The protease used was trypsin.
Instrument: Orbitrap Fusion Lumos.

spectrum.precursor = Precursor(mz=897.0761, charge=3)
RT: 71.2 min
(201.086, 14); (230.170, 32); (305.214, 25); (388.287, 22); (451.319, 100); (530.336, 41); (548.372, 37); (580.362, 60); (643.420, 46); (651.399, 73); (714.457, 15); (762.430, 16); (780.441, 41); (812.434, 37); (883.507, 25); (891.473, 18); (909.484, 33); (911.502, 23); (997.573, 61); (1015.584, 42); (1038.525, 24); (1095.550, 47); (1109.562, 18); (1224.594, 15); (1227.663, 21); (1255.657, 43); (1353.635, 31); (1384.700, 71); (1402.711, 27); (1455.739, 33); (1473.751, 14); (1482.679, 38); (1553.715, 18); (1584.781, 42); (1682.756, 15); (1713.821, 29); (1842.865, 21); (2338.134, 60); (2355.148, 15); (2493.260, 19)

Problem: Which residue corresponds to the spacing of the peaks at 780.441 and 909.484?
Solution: The observed gap, 129.043, agrees with the residue mass of glutamate (E), 129.043.

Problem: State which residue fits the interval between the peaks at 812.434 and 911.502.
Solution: Gap of 99.068 observed, consistent with residue mass 99.068 for valine (V).

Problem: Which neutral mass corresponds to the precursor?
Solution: From (m/z − 1.00728) × 3 we get 2688.206 Da.

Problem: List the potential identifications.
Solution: (+304.21)-RS(+79.97)LAVS(+79.97)DEEEAEEEAEK(+304.21) (prob. 99%)

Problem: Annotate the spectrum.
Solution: y1 at 451.319, y2 at 580.362, y3 at 651.399, y4 at 780.441, y5 at 909.484, y6 at 1038.525, y7 at 1109.562, b4 at 812.434, b5 at 911.502, y4-H2O at 762.430, y5-H2O at 891.473, b2-H3PO4 at 530.336, b3-H3PO4 at 643.420, b4-H3PO4 at 714.457, b7-H3PO4 at 1095.550, b8-H3PO4 at 1224.594, b9-H3PO4 at 1353.635, b10-H3PO4 at 1482.679, b11-H3PO4 at 1553.715, b12-H3PO4 at 1682.756, a5 at 883.507, int EA at 201.086, intact tag at 305.214

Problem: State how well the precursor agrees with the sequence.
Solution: m/z (calc) = 897.0761; error = 0.0 ppm.

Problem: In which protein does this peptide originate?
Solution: ATPase MORC2A (Morc2a, Q69ZX6), residues 736 to 752.

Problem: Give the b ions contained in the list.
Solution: b4 and b5.